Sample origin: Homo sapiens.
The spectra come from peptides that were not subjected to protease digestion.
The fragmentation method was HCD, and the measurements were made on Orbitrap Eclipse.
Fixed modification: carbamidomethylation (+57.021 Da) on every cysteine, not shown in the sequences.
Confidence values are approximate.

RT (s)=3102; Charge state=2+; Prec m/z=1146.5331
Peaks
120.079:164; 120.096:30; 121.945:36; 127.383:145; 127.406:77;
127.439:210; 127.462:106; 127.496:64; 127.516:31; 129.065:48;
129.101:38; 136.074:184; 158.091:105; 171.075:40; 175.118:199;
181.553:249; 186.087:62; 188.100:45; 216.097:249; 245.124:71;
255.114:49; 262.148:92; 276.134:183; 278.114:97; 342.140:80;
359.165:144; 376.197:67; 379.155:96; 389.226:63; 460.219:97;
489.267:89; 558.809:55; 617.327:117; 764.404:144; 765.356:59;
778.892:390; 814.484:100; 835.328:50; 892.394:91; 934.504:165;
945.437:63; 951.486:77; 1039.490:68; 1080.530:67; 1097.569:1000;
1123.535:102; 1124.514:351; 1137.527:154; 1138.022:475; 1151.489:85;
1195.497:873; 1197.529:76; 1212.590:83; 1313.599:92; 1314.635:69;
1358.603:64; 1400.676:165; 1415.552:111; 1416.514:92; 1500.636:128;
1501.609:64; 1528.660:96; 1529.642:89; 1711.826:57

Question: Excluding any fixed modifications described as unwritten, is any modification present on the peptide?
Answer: None.

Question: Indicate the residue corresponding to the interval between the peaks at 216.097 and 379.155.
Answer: It works out to 163.058, which fits tyrosine (Y) (residue mass 163.063).

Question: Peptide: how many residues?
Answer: The peptide is 20 residues long.

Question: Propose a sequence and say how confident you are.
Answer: TNYNAGDRSTDYGIFQINSR
Certainty: 99%
Lower-ranked matches: -

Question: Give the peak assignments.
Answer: 120.079 -> Imm-F | 129.065 -> internal AG | 136.074 -> Imm-Y | 158.091 -> y1-NH3 | 175.118 -> y1 | 186.087 -> internal NA | 188.100 -> a2 | 216.097 -> b2 | 245.124 -> y2-NH3 | 262.148 -> y2 | 276.134 -> internal FQ | 278.114 -> internal NY | 359.165 -> y3-NH3 | 376.197 -> y3 | 379.155 -> b3 | 617.327 -> y5 | 764.404 -> y6 | 778.892 -> y13++ | 892.394 -> b8 | 934.504 -> y8 | 1080.530 -> y9-NH3 | 1097.569 -> y9 | 1137.527 -> precursor-H2O++ | 1138.022 -> precursor-NH3++ | 1195.497 -> b11 | 1212.590 -> y10 | 1400.676 -> y12 | 1528.660 -> b14 | 1711.826 -> y15-NH3

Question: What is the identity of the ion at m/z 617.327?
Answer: Peak m/z 617.327 -> y5: the last 5 residues (QINSR), charge 1+.

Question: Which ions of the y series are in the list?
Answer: y1, y2, y3, y5, y6, y8, y9, y10, y12 and y13.